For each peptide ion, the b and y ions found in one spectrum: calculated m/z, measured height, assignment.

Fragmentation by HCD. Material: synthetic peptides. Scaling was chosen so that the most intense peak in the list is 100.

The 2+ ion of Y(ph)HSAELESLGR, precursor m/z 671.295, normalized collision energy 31
175.1190;8 [y1]
232.1404;4 [y2]
345.2245;2 [y3]
381.0959;100 [b2]
432.2565;15 [y4]
468.1279;15 [b3]
539.1650;9 [b4]
549.7805;25 [y10^2+]
561.2991;10 [y5]
668.2076;12 [b5]
674.3832;18 [y6]
781.2916;6 [b6]
803.4258;17 [y7]
874.4629;31 [y8]
910.3342;11 [b7]
961.4949;100 [y9]
997.3663;3 [b8]

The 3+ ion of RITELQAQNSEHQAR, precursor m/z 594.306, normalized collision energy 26
175.1190;21 [y1]
246.1561;21 [y2]
256.1404;29 [y4^2+]
307.1870;18 [b5^2+]
364.1777;19 [y6^2+]
371.2163;52 [b6^2+]
374.2146;35 [y3]
406.7349;27 [b7^2+]
421.1992;31 [y7^2+]
470.7642;5 [b8^2+]
485.2285;24 [y8^2+]
500.2827;47 [b4]
511.2736;58 [y4]
520.7470;32 [y9^2+]
571.3016;22 [b10^2+]
584.7763;30 [y10^2+]
613.3668;65 [b5]
640.3162;30 [y5]
641.3184;24 [y11^2+]
704.3524;32 [b12^2+]
727.3482;54 [y6]
741.4254;96 [b6]
768.3817;26 [b13^2+]
803.9003;25 [b14^2+]
812.4625;51 [b7]
812.9055;7 [y14^2+]
841.3911;100 [y7]
940.5211;30 [b8]
969.4497;31 [y8]
1040.4868;26 [y9]
1054.5640;13 [b9]
1270.6385;7 [b11]

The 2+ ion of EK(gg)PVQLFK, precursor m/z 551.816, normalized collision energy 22
147.1128;6 [y1]
294.1812;9 [y2]
372.1878;29 [b2]
407.2653;6 [y3]
487.2951;3 [y7^2+]
535.3239;8 [y4]
634.3923;1 [y5]
731.4450;100 [y6]
809.4516;2 [b6]
956.5200;3 [b7]

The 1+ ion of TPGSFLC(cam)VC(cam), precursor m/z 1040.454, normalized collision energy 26
438.1476;47 [y3]
490.2296;42 [b5]
603.3137;58 [b6]
763.3444;62 [b7]
862.4128;100 [b8]
939.4063;44 [y8]

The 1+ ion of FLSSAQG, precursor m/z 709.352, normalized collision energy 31
204.0979;76 [y2]
261.1598;100 [b2]
275.1350;25 [y3]
348.1918;30 [b3]
435.2238;17 [b4]
449.1991;16 [y5]
506.2609;24 [b5]
634.3195;11 [b6]